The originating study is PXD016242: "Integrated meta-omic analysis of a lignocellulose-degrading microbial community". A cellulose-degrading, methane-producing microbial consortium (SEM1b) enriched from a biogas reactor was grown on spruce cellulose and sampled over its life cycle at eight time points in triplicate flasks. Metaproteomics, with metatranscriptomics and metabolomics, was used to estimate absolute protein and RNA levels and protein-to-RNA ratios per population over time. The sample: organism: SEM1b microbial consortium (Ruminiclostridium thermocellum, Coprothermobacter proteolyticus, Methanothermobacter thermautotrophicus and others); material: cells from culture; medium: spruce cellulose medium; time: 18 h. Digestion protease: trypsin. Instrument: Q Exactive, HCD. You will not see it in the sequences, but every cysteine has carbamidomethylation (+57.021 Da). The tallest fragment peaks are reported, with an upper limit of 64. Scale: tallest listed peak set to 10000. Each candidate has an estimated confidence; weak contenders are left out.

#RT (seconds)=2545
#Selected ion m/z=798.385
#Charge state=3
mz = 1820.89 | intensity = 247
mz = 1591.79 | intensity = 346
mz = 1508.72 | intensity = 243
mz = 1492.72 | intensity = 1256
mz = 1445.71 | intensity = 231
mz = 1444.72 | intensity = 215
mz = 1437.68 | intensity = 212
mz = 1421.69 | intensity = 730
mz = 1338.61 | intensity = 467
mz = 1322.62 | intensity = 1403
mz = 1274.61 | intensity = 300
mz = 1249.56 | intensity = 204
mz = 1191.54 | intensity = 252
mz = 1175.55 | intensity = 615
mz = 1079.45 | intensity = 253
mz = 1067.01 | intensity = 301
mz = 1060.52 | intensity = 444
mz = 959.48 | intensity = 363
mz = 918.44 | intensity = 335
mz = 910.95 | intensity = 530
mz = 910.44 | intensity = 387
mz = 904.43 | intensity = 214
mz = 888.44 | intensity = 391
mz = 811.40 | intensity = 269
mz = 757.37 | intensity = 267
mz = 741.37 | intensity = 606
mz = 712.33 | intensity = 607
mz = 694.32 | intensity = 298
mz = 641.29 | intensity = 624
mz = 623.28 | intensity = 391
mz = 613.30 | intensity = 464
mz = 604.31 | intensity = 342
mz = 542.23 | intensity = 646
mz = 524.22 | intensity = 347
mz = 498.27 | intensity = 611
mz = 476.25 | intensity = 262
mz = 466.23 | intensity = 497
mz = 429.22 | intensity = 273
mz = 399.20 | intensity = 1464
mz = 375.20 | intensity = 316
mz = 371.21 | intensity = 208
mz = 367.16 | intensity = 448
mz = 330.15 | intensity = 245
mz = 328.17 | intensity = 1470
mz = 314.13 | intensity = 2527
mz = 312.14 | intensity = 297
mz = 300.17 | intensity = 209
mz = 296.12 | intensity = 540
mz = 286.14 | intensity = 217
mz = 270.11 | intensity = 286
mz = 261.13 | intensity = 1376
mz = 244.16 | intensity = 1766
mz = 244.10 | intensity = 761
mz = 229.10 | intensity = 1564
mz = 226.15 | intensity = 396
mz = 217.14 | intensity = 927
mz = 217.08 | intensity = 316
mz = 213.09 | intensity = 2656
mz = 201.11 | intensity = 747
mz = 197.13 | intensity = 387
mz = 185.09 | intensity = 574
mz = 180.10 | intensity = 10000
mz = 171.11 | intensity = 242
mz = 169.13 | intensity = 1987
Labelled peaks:
  244.16 y2
  375.20 y3
  476.25 y4
  604.31 y5
  741.37 y6
  888.44 y7
  959.48 y8
  1060.52 y9
  1175.55 y10
  1322.62 y11
  1421.69 y12
  1492.72 y13
  1591.79 y14
  910.44 y16^2
  1067.01 y19^2
  261.13 b2
  226.15 y2-H2O
  197.13 b2-CH4SO
  296.12 int. PN[Deamidated]T-H2O
  312.14 int. TPM-H2O
  314.13 int. PN[Deamidated]T
  328.17 int. PMV
  330.15 int. TPM
  399.20 int. PMVA
  429.22 int. TPMV
  498.27 int. PMVAV
  542.23 int. PN[Deamidated]TPM
  641.29 int. PN[Deamidated]TPMV
  910.95 y16^2 isotope
Call: LM[Oxidation]PN[Deamidated]TPMVAVFDTAFHQTMPK, fairly confident
Explained intensity: 43% | Bonds covered: 15 of 20 | Protein: Acetate kinase (ackA, L7VPA4) | Taxon: Thermoclostridium stercorarium | Precursor neutral mass: 2392.133 Da | Order not fixed by the main ion series: L1-M2, P3-T5, P6-M7, P20-K21